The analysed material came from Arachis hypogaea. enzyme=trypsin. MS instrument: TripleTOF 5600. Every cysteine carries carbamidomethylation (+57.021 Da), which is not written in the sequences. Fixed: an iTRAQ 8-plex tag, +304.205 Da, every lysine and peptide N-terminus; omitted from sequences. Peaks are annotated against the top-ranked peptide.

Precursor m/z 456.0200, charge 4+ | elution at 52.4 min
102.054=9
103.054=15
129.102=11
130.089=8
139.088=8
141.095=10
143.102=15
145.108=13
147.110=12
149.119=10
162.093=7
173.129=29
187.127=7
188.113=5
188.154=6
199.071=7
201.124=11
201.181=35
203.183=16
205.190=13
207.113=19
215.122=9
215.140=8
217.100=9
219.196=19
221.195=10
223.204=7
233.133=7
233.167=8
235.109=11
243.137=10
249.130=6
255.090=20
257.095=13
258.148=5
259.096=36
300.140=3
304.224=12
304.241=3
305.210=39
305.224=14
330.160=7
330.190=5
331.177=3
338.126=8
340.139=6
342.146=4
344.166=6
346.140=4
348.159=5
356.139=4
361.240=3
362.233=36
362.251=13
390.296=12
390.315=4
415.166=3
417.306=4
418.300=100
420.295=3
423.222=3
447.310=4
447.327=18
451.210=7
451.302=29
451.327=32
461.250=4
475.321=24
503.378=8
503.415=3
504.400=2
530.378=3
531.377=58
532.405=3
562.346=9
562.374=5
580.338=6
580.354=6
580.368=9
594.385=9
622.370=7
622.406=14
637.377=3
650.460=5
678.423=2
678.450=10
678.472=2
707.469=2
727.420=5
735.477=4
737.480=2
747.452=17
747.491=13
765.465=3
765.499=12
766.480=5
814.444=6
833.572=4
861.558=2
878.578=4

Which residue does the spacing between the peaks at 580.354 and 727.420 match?
A residue mass of 147.068, that of phenylalanine (F), matches the observed gap of 147.066.

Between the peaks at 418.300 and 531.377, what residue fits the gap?
Observed difference: 113.077. Matching residue: leucine or isoleucine (L/I). Residue mass: 113.084.

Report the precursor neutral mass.
First m/z − 1.00728, then × 4: 1820.051 Da.

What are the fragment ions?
{"580.354": "y(2) +EK", "727.420": "y(3) +F", "418.300": "b(1) +L", "531.377": "b(2) +L", "678.450": "b(3) +F", "878.578": "b(5) +SL", "562.346": "y(2)-H2O", "390.296": "a(1)", "503.378": "a(2)", "650.460": "a(3)", "102.054": "Imm-E", "305.210": "intact tag"}

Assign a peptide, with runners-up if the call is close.
LLFSLESFEK
Conf.: almost certain, 99%
Runners-up: none

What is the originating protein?
Glutathione S-transferase (Ahy_B09g099553, A0A444XU46), residues 185 to 194; number of other genes with the same peptide: 1.